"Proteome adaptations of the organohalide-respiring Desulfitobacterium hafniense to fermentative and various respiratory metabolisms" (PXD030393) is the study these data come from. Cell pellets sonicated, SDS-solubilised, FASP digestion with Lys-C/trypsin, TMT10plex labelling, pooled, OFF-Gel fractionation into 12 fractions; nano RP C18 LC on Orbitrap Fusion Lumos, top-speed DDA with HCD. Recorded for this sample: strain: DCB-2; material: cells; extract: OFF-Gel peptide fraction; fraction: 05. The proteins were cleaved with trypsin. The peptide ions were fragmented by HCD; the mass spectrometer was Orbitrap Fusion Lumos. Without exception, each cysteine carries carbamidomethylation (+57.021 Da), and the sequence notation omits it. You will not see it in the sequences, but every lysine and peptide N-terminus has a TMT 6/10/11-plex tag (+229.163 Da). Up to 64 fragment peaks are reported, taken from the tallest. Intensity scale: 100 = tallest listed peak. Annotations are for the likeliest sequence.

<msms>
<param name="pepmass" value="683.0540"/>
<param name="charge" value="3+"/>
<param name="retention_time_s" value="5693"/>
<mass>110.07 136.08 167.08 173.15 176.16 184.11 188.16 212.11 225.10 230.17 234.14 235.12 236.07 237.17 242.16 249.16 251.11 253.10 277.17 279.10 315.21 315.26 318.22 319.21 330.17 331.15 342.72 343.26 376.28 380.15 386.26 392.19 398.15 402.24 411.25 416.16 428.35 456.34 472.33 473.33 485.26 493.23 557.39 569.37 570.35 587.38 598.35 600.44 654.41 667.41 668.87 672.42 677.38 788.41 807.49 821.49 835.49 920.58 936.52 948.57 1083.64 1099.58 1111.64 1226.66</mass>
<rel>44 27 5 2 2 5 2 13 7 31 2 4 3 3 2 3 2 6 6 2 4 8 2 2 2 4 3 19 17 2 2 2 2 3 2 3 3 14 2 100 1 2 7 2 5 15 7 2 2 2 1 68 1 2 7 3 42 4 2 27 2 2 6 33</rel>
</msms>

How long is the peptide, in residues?
Residues: 13.

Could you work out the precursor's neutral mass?
2046.140 Da, which is the difference m/z − 1.00728 multiplied by 3.

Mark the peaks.
376.28 y1 +K
473.33 y2 +P
237.17 y2^2
587.38 y3 +N
342.72 y4^2 +P
821.49 y5 +H
411.25 y5^2
936.52 y6 +D
1099.58 y7 +Y
343.26 b1 +L
456.34 b2 +I
557.39 b3 +T
672.42 b4 +D
835.49 b5 +Y
948.57 b6 +L
1111.64 b7 +Y
1226.66 b8 +D
569.37 y3-H2O
570.35 y3-NH3
667.41 y4-NH3
654.41 b4-H2O
315.26 a1
428.35 a2
807.49 a5
920.58 a6
1083.64 a7
677.38 p-NH3^3
184.11 int(PN-CO)
212.11 int(PN)
225.10 int(DH-CO)
235.12 int(HP)
251.11 int(DY-CO)
253.10 int(DH)
279.10 int(DY)
330.17 int(ITD)
380.15 int(TDY)
392.19 int(DYL)
416.16 int(YDH)
493.23 int(ITDY)
110.07 H immonium
136.08 Y immonium
230.17 whole tag

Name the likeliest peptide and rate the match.
LITDYLYDHPNPK
Confidence: almost certain
Alternative assignments: n/a

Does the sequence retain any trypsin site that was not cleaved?
The peptide contains none.

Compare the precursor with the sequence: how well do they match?
Calculated m/z: 683.0470; error: +10.2 ppm.

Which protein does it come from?
Transcriptional regulatory protein (Dhaf_1239, B8G181), residues 166 to 178.